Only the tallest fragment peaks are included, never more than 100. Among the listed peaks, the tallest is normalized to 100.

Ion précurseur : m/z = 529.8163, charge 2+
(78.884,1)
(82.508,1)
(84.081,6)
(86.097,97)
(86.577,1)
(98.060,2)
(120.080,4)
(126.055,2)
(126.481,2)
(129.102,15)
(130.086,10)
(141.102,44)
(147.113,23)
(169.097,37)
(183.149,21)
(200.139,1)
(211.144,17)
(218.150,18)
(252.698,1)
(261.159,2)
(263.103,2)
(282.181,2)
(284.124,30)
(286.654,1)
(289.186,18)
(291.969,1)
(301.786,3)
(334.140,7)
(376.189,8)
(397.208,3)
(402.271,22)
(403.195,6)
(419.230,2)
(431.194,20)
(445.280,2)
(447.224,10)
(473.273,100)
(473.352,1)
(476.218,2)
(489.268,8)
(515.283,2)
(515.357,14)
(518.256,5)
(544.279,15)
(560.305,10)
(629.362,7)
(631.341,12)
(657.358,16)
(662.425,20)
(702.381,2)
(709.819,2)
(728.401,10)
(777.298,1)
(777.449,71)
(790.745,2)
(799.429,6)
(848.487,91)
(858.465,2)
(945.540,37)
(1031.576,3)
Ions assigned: 84.081 imm(K-17), 86.097 imm(L/I), 120.080 imm(F), 129.102 y1-18, 130.086 y1-17, 141.102 int PA-28, 147.113 y1, 169.097 int PA, 183.149 a2, 200.139 y2-18, 211.144 b2, 218.150 y2, 261.159 int FI, 263.103 int DF, 282.181 b3, 284.124 int PAD, 289.186 y3, 334.140 int ADF, 376.189 int DFI, 397.208 b4, 402.271 y4, 431.194 int PADF, 445.280 int FILA, 447.224 int ADFI, 473.273 y9(2+), 489.268 int DFIL, 515.357 y5, 544.279 b5, 629.362 a6, 657.358 b6, 662.425 y6, 777.449 y7, 848.487 y8, 945.540 y9
Peptide matches:
1. IPADFILAAK (confidence 0.99)
Monoisotopic mass: 1057.6172 Da
Error: +0.8 ppm
Bonds covered: 9 of 9
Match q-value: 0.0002
Protein's organism: Sordaria macrospora
Precursor neutral mass: 1057.618 Da
Peptide ends: one end was not made by the enzyme
Order not shown by the fragments: none

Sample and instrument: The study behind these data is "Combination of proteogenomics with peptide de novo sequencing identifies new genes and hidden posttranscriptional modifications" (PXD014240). The material is from Sordaria macrospora. The proteins were cleaved with trypsin.